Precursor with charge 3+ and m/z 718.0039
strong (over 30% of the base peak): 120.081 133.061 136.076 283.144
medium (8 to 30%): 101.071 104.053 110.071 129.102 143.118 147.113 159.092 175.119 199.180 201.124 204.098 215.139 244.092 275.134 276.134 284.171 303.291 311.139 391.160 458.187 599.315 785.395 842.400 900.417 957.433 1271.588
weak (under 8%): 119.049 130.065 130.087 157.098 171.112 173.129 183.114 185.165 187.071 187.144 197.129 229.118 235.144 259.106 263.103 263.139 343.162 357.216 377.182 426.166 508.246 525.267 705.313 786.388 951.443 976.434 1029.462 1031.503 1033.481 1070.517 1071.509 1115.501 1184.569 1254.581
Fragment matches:
ion	m/z
y1	147.113
y2	284.171
y5	599.315
y6	785.395
y7	900.417
y9	1070.517
y10	1184.569
y11	1271.588
b2	311.139
b3	426.166
y1-H2O	129.102
y1-NH3	130.087
y11-NH3	1254.581
a2	283.144
GL-CO internal	143.118
GL internal	171.112
IS-CO internal	173.129
IS-H2O internal	183.114
IS internal	201.124
DI internal	229.118
DQ internal	244.092
FD internal	263.103
DQV internal	343.162
FDQ internal	391.160
DQVD internal	458.187
Q immonium	101.071
H immonium	110.071
F immonium	120.081
Y immonium	136.076
W immonium	159.092
Match: YFDQVDISNGLDWSLDHK
Est. probability: 99%
Lower-ranked matches: none
Modified residues: none | Formula: C97H138N24O32 | Calculated mass: 2150.9909 Da | Bonds covered: 10 of 17 | From protein: Regucalcin (RGN, Q15493) | Measured neutral mass: 2150.990 Da | Residues the ladder does not order: Y1-F2, Q4-I7, G10-L11, S14-D16

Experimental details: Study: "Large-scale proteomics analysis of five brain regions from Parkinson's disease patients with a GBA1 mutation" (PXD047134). The sample originates from Homo sapiens. Experimental condition: material: brain tissue; clinical group: control. The protease here was trypsin. How were the spectra acquired? On Q Exactive HF, using HCD.